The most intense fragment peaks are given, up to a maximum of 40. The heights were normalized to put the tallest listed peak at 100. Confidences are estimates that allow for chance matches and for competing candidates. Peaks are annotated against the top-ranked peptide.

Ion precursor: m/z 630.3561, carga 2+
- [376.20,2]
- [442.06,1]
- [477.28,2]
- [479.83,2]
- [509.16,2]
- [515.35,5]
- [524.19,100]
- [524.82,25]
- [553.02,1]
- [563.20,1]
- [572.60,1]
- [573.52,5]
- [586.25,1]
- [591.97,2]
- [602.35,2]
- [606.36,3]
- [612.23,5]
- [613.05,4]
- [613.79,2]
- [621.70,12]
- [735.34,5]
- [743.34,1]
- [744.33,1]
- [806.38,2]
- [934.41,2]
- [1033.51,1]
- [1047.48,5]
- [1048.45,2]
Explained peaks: 376.20 = y1, 477.28 = y2, 515.35 = y7-H2O++, 524.19 = y7++, 606.36 = y3, 735.34 = y4, 1047.48 = y7, 1048.45 = y7 isotope
Interpretation: LVPSQEETK(tmt)
Confidence: 99%
Molecular formula: C52[13C]4H95N12[15N]O19
Calculated mass: 1258.6972 Da
Mass error: +0.4 ppm
Share of listed intensity explained: 63%
Bonds covered: 5 of 8
Source protein: Nuclear autoantigenic sperm protein (NASP, P49321)
Position in protein: 418-426
Order taken from the database: L1-V2, P3-Q5

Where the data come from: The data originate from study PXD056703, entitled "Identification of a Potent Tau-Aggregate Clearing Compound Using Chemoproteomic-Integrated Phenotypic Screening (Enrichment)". organism=Homo sapiens. The sample: strain: SH-SY5Y; material: cell lysate; extract: streptavidin enrichment of probe-labelled proteins. The peptides come from proteins digested with trypsin. The instrument was Orbitrap Fusion Lumos, and the fragmentation method was CID. MS2 resolution: low (0.5 m/z tolerance).